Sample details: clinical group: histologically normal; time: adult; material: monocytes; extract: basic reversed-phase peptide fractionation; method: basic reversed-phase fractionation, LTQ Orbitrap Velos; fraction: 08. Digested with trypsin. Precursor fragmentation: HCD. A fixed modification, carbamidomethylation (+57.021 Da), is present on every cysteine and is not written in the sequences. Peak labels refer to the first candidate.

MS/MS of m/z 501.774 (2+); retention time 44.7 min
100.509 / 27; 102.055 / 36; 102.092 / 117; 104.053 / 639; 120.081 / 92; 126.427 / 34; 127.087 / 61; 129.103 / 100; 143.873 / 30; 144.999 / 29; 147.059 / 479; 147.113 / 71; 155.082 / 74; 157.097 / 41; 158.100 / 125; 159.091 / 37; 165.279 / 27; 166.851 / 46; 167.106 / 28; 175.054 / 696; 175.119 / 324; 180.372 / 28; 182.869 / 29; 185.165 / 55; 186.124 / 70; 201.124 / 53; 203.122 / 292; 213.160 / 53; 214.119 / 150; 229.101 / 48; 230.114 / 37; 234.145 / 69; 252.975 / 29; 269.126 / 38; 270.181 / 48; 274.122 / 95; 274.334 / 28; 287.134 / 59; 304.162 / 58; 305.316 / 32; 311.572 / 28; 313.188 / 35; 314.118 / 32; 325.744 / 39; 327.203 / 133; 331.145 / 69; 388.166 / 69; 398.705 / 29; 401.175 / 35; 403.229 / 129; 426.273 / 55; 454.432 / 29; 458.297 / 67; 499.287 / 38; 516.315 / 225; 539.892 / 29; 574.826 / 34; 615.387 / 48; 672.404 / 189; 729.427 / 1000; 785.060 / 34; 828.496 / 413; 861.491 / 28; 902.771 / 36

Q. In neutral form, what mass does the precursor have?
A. The calculation (m/z − 1.00728) × 2 returns 1001.533 Da.

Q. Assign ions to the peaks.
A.
y(1) +R 175.119
y(2) +E 304.162
y(3) +V 403.229
y(4) +L 516.315
y(5) +V 615.387
y(6) +G 672.404
y(7) +G 729.427
y(8) +V 828.496
b(1) +(carb)-M 175.054
b(2) +V 274.122
b(3) +G 331.145
b(4) +G 388.166
y(2)-NH3 287.134
y(4)-NH3 499.287
a(1) 147.059
int(VG-CO) 129.103
int(VG) 157.097
int(VL-CO) 185.165
int(VL) 213.160
int(VGG) 214.119
int(GVL) 270.181
int(VGGV) 313.188
int(GGVL) 327.203
Imm-E 102.055
Imm-M 104.053

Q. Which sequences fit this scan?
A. (carb)-MVGGVLVER
Confidence in the match: very high

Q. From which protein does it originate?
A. Prefoldin subunit 2 (PFDN2, Q9UHV9), residues 73 to 81.

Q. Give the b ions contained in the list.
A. b1, b2, b3 and b4.